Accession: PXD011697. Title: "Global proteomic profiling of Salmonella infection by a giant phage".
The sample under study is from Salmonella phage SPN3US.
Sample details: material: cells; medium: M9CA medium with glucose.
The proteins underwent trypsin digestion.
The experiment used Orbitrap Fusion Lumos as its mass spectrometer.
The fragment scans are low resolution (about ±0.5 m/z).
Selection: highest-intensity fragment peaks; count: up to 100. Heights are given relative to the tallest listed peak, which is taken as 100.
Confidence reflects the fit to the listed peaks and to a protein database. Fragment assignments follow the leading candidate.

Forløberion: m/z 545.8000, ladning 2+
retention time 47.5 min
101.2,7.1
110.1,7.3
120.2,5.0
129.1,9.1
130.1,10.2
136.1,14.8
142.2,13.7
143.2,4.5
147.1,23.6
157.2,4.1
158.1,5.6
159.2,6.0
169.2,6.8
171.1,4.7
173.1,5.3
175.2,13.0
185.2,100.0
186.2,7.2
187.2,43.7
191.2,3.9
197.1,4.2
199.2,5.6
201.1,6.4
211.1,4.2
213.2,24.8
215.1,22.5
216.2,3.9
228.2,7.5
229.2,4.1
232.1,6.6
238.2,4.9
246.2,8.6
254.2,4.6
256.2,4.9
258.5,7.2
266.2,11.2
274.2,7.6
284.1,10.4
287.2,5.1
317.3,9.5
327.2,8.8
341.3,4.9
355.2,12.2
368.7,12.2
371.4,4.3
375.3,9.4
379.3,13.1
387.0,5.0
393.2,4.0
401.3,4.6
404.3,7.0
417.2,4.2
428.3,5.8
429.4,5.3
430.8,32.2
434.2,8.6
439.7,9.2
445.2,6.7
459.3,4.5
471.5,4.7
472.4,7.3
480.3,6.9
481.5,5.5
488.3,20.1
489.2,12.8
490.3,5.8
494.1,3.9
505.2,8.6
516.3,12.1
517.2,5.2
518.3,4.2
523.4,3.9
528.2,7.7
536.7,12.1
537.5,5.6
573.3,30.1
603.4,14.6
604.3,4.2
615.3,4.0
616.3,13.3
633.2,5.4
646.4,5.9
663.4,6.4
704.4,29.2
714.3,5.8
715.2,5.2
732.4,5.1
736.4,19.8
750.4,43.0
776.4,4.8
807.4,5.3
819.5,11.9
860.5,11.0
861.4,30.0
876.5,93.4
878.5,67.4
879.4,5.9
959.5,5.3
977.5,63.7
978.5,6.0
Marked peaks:
y(1)-18 129.1
y(1)-17 130.1
y(1) 147.1
a(2) 185.2
b(2) 213.2
y(2)-18 228.2
y(2) 246.2
y(3) 317.3
b(3) 341.3
y(7)-18^2 430.8
y(7)^2 439.7
y(4) 445.2
precursor-18^2 536.7
y(5) 663.4
y(6)-18 732.4
y(6) 750.4
y(7)-17 861.4
y(7) 878.5
y(7) isotope 879.4
y(8)-18 959.5
y(8) 977.5
y(8) isotope 978.5
Interpretation: LVQSW(+31.99)QAVK, probability 85%
Mods: dioxidation on W5
Theoretical neutral mass: 1089.5819 Da
Mass error: +3.3 ppm
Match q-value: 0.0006